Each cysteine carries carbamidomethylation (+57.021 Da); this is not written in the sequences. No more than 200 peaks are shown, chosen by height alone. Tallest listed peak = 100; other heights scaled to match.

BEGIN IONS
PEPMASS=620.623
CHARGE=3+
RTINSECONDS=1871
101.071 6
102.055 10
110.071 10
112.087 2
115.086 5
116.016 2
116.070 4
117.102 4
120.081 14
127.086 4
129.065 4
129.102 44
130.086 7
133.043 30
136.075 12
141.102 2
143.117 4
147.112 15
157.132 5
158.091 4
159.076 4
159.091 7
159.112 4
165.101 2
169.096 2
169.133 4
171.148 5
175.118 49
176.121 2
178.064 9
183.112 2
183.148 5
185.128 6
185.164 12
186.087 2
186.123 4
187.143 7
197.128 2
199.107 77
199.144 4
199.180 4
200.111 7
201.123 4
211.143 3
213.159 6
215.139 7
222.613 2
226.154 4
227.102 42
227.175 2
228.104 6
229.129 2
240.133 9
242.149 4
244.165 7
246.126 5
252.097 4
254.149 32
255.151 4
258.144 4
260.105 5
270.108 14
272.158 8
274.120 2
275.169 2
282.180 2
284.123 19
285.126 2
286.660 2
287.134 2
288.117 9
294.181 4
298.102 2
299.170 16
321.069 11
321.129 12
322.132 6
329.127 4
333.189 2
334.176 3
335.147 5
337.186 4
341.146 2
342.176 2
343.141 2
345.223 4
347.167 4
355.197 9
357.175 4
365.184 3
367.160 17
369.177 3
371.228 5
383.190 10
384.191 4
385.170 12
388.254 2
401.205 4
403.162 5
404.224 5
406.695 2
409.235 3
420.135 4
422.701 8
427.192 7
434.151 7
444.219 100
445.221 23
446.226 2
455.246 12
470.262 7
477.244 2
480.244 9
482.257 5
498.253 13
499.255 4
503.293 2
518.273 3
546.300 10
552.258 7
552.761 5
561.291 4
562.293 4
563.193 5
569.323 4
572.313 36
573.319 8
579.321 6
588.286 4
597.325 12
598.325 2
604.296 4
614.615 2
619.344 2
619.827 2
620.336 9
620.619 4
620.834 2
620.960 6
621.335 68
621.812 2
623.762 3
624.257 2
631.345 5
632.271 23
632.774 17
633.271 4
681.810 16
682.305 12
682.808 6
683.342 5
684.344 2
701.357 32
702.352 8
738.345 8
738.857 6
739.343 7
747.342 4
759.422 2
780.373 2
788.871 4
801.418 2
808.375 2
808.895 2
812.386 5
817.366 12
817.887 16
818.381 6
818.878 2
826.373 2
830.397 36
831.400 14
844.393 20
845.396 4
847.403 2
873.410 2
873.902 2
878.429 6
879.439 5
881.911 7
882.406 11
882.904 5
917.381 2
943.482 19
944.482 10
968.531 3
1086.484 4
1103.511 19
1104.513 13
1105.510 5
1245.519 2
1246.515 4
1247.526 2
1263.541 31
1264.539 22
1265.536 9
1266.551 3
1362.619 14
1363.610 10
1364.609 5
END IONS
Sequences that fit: {"PEGTIVCCLEEKPGDR": "99%"}
Formula: C76H126N22O28S2
Monoisotopic mass: 1858.8553 Da
Taxon: Homo sapiens
Neutral mass: 1858.847 Da
Residues whose order the peaks leave open: G14-D15
Fragment matches: 444.219 (y4), 199.107 (a2), 175.118 (y1), 227.102 (b2), 572.313 (y5), 830.397 (y7), 701.357 (y6), 254.149 (internal GTI-H2O), 1263.541 (y10), 133.043 (imm C(cam)), 445.221 (y4 M+1), 632.271 (y10²⁺), 1264.539 (y10 M+1), 1103.511 (y9), 943.482 (y8), 284.123 (b3), 367.160 (b4-H2O), 632.774 (y10²⁺ M+1), 681.810 (y11²⁺), 270.108 (internal PGD), 831.400 (y7 M+1), 1362.619 (y11), 498.253 (b5), 1104.513 (y9 M+1), 185.164 (internal IV-CO), 597.325 (b6), 385.170 (b4), 882.406 (y15²⁺ M+1), 321.069 (internal CC), 944.482 (y8 M+1), 102.055 (imm E), 240.133 (internal EK-H2O), 288.117 (internal EGT), 355.197 (internal EKP), 1265.536 (y10 M+2), 480.244 (b5-H2O), 573.319 (y5 M+1), 272.158 (internal GTI), 738.345 (y12²⁺), 881.911 (y15²⁺), 187.143 (internal TI-CO), 470.262 (a5), 215.139 (internal TI), 434.151 (internal CCL), 200.111 (a2 M+1), 427.192 (y4-NH3), 552.258 (y9²⁺), 228.104 (b2 M+1), 213.159 (internal IV), 371.228 (internal GTIV), 683.342 (y6-H2O), 563.193 (internal CCLE), 882.904 (y15²⁺ M+2), 812.386 (y7-H2O), 246.126 (internal CL-CO), 260.105 (internal VC), 403.162 (internal CLE), 552.761 (y9²⁺ M+1), 1105.510 (y9 M+2), 1246.515 (y10-NH3), 1086.484 (y9-NH3), 158.091 (y1-NH3), 420.135 (internal VCC), 255.151 (internal GTI-H2O M+1), 633.271 (y10²⁺ M+2), 401.205 (internal EGTI), 569.323 (a6), 226.154 (internal KP), 159.076 (internal GT), 620.619 (parent³⁺), 788.871 (y13²⁺), 499.255 (b5 M+1), 347.167 (y3), 357.175 (a4), 258.144 (internal EK), 337.186 (internal EKP-H2O), 623.762 (y10-NH3²⁺), 222.613 (y4²⁺), 446.226 (y4 M+2), 197.128 (internal TI-H2O), 112.087 (imm R-NH3), 342.176 (y6-H2O²⁺), 406.695 (y7-H2O²⁺), 808.375 (y14-H2O²⁺), 285.126 (b3 M+1), 1245.519 (y10-H2O), 684.344 (y6-H2O M+1), 614.615 (parent-H2O³⁺), 176.121 (y1 M+1), 274.120 (internal CL), 1247.526 (y10-NH3 M+1), 286.660 (y5²⁺), 917.381 (b8), 598.325 (b6 M+1)

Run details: Material from Homo sapiens was analysed. The sample: run type: fraction series; strain: HCCLM3; material: cells; health: hepatocellular carcinoma; method: Q Exactive, data-dependent LC-MS/MS. Precursors were fragmented using HCD.